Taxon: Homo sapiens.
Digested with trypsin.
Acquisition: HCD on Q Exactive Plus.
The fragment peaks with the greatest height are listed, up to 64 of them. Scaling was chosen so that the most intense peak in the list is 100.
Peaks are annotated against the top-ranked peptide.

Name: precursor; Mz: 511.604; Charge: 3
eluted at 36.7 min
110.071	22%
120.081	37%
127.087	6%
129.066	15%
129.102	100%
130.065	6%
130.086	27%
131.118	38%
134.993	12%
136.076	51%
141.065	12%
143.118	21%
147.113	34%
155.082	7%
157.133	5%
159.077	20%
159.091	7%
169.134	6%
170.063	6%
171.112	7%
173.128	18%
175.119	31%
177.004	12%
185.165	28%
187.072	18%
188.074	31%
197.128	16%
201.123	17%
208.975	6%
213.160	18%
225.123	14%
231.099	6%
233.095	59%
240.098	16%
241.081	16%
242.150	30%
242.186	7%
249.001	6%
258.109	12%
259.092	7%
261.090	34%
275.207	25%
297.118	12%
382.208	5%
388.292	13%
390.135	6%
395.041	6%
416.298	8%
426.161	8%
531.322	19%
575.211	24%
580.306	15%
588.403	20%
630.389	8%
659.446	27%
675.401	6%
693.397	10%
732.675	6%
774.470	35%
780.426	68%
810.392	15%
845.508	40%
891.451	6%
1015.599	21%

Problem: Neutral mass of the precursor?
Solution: Using (m/z − 1.00728) × 3, the mass is 1531.790 Da.

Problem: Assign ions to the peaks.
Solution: 147.113 y1 +K | 275.207 y2 +K | 388.292 y3 +L | 588.403 y5 +SL | 659.446 y6 +A | 774.470 y7 +D | 845.508 y8 +A | 261.090 b2 +ME | 390.135 b3 +E | 575.211 b5 +QG | 129.102 y1-H2O | 130.086 y1-NH3 | 233.095 a2 | 242.150 int. GLA | 258.109 int. ADA

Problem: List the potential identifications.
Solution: MEEQGLADASLLKK (confidence 99%)

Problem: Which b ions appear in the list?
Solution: b2, b3 and b5.

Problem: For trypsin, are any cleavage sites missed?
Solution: 1 altogether: after K13.